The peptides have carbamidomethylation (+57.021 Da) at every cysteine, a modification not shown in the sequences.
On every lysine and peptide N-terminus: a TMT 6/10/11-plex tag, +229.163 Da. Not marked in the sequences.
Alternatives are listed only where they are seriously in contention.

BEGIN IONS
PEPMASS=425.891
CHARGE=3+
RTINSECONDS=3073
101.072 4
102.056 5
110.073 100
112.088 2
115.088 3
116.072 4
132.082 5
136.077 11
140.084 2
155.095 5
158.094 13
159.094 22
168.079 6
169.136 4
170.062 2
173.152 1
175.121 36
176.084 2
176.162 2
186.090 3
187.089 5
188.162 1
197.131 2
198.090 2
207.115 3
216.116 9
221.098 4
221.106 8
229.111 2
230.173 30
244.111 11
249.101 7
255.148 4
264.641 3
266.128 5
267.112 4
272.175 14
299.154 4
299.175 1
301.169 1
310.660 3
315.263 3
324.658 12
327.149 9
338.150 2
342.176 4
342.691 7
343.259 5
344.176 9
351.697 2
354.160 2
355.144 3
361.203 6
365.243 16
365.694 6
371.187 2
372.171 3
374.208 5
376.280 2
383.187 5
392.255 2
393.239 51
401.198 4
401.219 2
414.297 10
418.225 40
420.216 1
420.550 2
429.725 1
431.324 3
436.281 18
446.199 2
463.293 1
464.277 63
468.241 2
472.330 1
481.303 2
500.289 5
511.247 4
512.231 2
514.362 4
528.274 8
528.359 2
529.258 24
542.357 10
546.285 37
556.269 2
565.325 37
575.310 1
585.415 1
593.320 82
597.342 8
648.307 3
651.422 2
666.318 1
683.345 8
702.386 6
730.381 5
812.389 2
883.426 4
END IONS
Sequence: YAEHQGWR
Conf.: high
Mods: only the fixed ones
Molecular formula: C55[13C]4H83N16[15N]O15
Theoretical neutral mass: 1274.6359 Da
Cleavages seen: 7 of 7
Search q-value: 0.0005
Taxon: Desulfitobacterium hafniense
Precursor neutral mass: 1274.651 Da
Stretches of unproven order: none
What each peak is:
101.072,Imm-Q
102.056,Imm-E
110.073,Imm-H
112.088,Imm-R-NH3
136.077,Imm-Y
158.094,y1-NH3
159.094,Imm-W
175.121,y1
186.090,int. QG
216.116,int. GW-CO
230.173,cleaved tag
244.111,int. GW
249.101,int. EH-H2O
266.128,int. HQ
267.112,int. EH
338.150,int. AEH
342.176,y5++
344.176,y2-NH3
361.203,y2
365.243,a1
365.694,b4++
372.171,int. QGW
393.239,b1
401.198,y3-NH3
418.225,y3
420.216,precursor-NH3+++
420.550,precursor-NH3+++ 13C
429.725,b5++
436.281,a2
464.277,b2
528.274,y4-H2O
529.258,y4-NH3
546.285,y4
565.325,a3
575.310,b3-H2O
593.320,b3
666.318,y5-NH3
683.345,y5
702.386,a4
730.381,b4
812.389,y6
883.426,y7
Looks chimeric with: IAQHPVEPR (3+), giving y2 272.175, y3 401.219, b2 414.297, y4 500.289, b3 542.357, y5 597.342

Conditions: Origin (species): Desulfitobacterium hafniense DCB-2. Digest: trypsin. MS/MS on Orbitrap Fusion Lumos, fragmentation by HCD.